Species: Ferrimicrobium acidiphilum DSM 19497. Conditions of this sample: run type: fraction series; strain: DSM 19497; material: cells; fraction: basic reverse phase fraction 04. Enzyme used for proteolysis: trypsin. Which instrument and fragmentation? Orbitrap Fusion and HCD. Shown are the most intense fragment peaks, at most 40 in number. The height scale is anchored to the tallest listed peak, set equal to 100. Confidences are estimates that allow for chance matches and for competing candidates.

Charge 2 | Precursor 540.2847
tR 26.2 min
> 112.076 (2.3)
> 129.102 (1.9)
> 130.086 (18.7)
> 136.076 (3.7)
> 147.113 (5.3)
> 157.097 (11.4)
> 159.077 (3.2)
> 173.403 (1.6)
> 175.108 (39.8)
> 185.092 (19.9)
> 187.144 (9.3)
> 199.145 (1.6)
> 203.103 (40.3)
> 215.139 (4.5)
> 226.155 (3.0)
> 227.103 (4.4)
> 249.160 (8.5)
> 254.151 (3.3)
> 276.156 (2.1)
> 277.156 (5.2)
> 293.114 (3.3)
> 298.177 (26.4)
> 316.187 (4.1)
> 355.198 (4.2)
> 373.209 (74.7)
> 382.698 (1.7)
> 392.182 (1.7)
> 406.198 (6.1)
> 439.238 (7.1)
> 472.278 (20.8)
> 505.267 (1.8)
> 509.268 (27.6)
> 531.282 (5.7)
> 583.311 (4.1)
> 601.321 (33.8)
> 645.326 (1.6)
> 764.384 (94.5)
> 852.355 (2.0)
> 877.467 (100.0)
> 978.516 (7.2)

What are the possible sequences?
TTLYQ[+0.9840]VPEK [99%]

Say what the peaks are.
147.11 y1, 276.16 y2, 373.21 y3, 472.28 y4, 601.32 y5, 764.38 y6, 382.70 y6 2+, 877.47 y7, 439.24 y7 2+, 978.52 y8, 203.10 b2, 316.19 b3, 129.10 y1-H2O, 130.09 y1-NH3, 355.20 y3-H2O, 583.31 y5-H2O, 185.09 b2-H2O, 298.18 b3-H2O, 175.11 a2, 531.28 precursor-H2O 2+, 187.14 int. TL-CO, 215.14 int. TL, 227.10 int. PE, 249.16 int. LY-CO, 277.16 int. LY, 293.11 int. YQ[+0.9840], 392.18 int. YQ[+0.9840]V, 406.20 int. LYQ[+0.9840], 505.27 int. LYQ[+0.9840]V, 136.08 immonium Y

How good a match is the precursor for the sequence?
The calculated value is m/z 540.2846, and the resulting error is +0.2 ppm.

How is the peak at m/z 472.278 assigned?
The peak at m/z 472.278 comes from y4, that is, the last 4 residues (VPEK), charge 1+.

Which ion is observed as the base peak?
m/z 877.467 corresponds to y7, i.e. the last 7 residues (LYQVPEK), charge 1+.

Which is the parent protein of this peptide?
Uncharacterized protein (FEAC_24950, A0A0D8FU75), residues 81 to 89.